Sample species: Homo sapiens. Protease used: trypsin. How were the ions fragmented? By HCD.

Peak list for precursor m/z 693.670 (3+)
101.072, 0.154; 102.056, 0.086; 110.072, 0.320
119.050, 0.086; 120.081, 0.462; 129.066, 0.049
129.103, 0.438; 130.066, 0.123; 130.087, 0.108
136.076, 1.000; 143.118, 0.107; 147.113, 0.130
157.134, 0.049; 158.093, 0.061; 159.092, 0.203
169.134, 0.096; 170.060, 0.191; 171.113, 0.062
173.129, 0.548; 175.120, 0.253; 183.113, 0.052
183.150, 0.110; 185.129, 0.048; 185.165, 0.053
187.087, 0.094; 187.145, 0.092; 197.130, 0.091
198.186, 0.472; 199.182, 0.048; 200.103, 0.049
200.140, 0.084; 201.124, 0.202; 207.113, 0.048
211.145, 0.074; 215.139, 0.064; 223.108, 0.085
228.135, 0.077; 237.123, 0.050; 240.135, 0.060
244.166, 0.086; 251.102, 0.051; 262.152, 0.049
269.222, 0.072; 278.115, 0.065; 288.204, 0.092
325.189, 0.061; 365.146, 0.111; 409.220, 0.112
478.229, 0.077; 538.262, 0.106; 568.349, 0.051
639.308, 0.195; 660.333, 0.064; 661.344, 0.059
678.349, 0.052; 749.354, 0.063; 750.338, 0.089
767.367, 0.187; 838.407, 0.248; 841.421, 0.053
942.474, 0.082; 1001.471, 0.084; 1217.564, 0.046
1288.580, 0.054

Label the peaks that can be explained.
- imm(Y), 136.08
- a2, 173.13
- imm(F), 120.08
- y1, 175.12
- y7, 838.41
- b2, 201.12
- y5, 639.31
- y6, 767.37
- imm(Q), 101.07
- y3, 409.22
- int SYN, 365.15
- y4, 538.26
- y6-NH3, 750.34
- imm(E), 102.06
- int SY-CO, 223.11
- y8, 1001.47
- int NI-CO, 200.14
- int SYNI, 478.23
- int NI, 228.14
- int YN, 278.12
- b6-H2O, 660.33
- y6-H2O, 749.35
- y1-NH3, 158.09
- y11, 1288.58
- b2-H2O, 183.11
- b6, 678.35
- int SY, 251.10
- int LA-CO, 157.13
- int AQ, 200.10
- y2, 262.15
- int LA, 185.13

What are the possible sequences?
* TVSYNILADTYAQTEFSR	0.99